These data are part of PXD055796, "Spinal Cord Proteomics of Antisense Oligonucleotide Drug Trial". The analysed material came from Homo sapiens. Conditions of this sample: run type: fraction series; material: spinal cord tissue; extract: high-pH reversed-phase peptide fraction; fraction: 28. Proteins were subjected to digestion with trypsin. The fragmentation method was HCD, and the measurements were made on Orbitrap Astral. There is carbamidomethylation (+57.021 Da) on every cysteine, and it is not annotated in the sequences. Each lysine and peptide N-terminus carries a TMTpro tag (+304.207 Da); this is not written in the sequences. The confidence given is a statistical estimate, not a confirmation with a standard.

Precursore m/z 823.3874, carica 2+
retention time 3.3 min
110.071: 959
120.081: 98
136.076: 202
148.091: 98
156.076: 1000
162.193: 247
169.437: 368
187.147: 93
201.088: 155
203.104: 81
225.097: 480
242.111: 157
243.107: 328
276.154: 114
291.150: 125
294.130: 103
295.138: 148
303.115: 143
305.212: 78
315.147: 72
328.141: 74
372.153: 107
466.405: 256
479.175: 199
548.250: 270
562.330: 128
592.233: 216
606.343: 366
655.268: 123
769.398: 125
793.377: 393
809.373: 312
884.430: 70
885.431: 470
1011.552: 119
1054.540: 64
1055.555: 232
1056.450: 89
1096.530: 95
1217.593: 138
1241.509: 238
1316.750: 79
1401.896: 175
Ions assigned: y1 +H at 156.076, y2 +S at 243.107, y3 +E at 372.153, y5 +YG at 592.233, b3 +TAE at 606.343, b4 +Y at 769.398, b5 +D at 884.430, b7 +VA at 1054.540, b8 +Y at 1217.593, y2-H2O at 225.097, internal AE at 201.088, internal AEYD at 479.175, imm(H) at 110.071, imm(Y) at 136.076, whole tag at 305.212
Interpretation: TAEYDVAYGESH [99%]
Formula: C66[13C]7H105N15[15N]2O26; Monoisotopic mass: 1644.7592 Da; Mass error: +0.6 ppm; Intensity explained: 48%; Protein match: Collagen alpha-1(VI) chain (COL6A1, P12109); Position in protein: 991-1002; Measured neutral mass: 1644.760 Da